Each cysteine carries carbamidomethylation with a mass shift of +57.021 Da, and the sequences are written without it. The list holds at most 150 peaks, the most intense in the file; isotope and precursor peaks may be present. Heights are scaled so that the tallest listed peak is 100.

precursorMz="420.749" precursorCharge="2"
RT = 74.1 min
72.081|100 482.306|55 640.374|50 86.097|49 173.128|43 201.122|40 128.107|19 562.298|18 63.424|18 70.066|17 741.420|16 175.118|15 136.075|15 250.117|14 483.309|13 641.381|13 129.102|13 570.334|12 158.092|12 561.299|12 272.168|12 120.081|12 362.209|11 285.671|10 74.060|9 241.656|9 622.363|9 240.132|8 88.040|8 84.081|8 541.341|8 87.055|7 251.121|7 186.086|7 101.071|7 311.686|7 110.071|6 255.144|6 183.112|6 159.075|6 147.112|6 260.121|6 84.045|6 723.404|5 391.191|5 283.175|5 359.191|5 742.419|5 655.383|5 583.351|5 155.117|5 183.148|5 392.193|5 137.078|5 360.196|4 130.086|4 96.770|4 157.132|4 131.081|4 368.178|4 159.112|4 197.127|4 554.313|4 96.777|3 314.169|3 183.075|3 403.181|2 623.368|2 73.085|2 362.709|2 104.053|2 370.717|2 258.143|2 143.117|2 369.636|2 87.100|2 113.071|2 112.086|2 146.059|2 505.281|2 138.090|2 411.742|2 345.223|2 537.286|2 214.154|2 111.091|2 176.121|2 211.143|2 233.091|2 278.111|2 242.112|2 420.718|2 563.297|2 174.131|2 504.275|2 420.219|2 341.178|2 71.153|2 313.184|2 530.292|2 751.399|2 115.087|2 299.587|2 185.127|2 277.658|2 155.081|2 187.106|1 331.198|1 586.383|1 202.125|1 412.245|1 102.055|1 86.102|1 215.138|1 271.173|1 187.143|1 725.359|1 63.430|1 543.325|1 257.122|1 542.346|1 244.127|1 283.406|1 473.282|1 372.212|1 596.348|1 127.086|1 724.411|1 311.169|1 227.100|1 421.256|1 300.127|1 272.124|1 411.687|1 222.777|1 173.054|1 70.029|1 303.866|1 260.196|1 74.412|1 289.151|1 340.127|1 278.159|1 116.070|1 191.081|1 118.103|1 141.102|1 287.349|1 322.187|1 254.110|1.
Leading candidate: VTGTPIPR - almost certain
Modified residues: none
Molecular formula: C37H65N11O11
Theoretical neutral mass: 839.4865 Da
Explained intensity: 60%
Neutral mass: 839.483 Da
Peptide ends: one end was not made by the enzyme
Matched peaks: immonium P at 70.066; immonium V at 72.081; immonium V iso1 at 73.085; immonium T at 74.060; immonium L/I at 86.097; immonium L/I iso1 at 87.100; immonium R-NH3 at 112.086; int TG-CO at 131.081; y1-NH3+ at 158.092; int TG at 159.075; a2+ at 173.128; a2+ iso1 at 174.131; y1+ at 175.118; y1+ iso1 at 176.121; b2-H2O+ at 183.112; int PI-CO at 183.148; b2+ at 201.122; b2+ iso1 at 202.125; int PI at 211.143; b3-H2O+ at 240.132; y4++ at 241.656; int TGT-H2O at 242.112; y2-NH3+ at 255.144; b3+ at 258.143; int TGT at 260.121; y2+ at 272.168; y5-H2O++ at 283.175; y6-H2O++ at 311.686; a4+ at 331.198; b4-H2O+ at 341.178; b4+ at 359.191; y7-H2O++ at 362.209; y7-H2O++ iso1 at 362.709; p-H2O++ at 411.742; p-H2O++ iso1 at 412.245; y4+ at 482.306; y4+ iso1 at 483.309; y5+ at 583.351; y6-H2O+ at 622.363; y6-H2O+ iso1 at 623.368; y6+ at 640.374; y6+ iso1 at 641.381; y7-H2O+ at 723.404; y7-H2O+ iso1 at 724.411; y7+ at 741.420; y7+ iso1 at 742.419

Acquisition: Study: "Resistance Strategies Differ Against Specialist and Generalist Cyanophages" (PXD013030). Conditions of this sample: organism: Synechococcus; treatment: cyanophage infection. Digestion protease: trypsin. Precursors were fragmented using HCD; instrument: Q Exactive.